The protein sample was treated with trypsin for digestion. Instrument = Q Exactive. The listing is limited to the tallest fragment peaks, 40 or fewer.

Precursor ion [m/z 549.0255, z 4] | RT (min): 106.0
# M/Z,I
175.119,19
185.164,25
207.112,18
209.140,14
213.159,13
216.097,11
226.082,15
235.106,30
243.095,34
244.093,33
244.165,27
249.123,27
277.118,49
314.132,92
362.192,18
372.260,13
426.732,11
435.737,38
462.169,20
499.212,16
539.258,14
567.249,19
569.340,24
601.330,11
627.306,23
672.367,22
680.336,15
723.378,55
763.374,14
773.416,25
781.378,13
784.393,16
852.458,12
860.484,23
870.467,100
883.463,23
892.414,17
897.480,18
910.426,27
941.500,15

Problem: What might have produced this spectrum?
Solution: ASDGHVLTEVNEAPTANDKPK (high, 99%)

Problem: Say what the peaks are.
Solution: {"y2": 244.17, "y3": 372.26, "y8-H2O++": 426.73, "y8++": 435.74, "int(PTAND)": 499.21, "a6": 539.26, "b6": 567.25, "y5": 601.33, "int(PTANDK)": 627.31, "y6": 672.37, "b7": 680.34, "b8-H2O": 763.37, "y7": 773.42, "b8": 781.38, "y8-H2O": 852.46, "y8": 870.47, "b9-H2O": 892.41, "b9": 910.43, "y9": 941.50}

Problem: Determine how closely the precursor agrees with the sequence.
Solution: The error is +0.9 ppm relative to the theoretical m/z of 549.0250.